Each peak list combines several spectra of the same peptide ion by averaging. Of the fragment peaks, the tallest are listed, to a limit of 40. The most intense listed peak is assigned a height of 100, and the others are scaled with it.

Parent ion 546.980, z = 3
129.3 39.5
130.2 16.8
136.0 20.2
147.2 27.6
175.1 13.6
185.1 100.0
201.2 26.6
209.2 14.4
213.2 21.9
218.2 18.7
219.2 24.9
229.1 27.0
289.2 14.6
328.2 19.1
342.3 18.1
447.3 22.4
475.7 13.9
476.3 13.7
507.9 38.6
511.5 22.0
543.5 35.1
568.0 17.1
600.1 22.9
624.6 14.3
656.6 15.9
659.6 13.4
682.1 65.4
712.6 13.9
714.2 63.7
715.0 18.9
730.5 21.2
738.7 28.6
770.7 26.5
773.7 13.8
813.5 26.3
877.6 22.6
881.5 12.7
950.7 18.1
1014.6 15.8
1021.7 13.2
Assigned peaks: 147.2 [y1], 185.1 [a2], 201.2 [y2-NH3], 213.2 [b2], 218.2 [y2], 289.2 [y3], 328.2 [b3], 342.3 [y4-H2O], 447.3 [y5], 476.3 [y14^3], 507.9 [y10^2], 543.5 [y11^2], 600.1 [y12^2], 656.6 [y13^2], 659.6 [y7], 714.2 [y14^2], 730.5 [y8], 770.7 [y15^2], 877.6 [y9], 1014.6 [y10]
Likeliest peptide: VLDLIAHM[Oxidation]ALVSAAAK (99%)
Molecular formula: C73H127N19O21S; Calculated mass: 1637.9175 Da; Bond coverage: 13 of 15; Order taken from the database: L10-V11, S12-A13

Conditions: The biological source of the sample is Zea mays. Fragmentation technique: HCD. The fragment scans are low resolution (about ±0.5 m/z).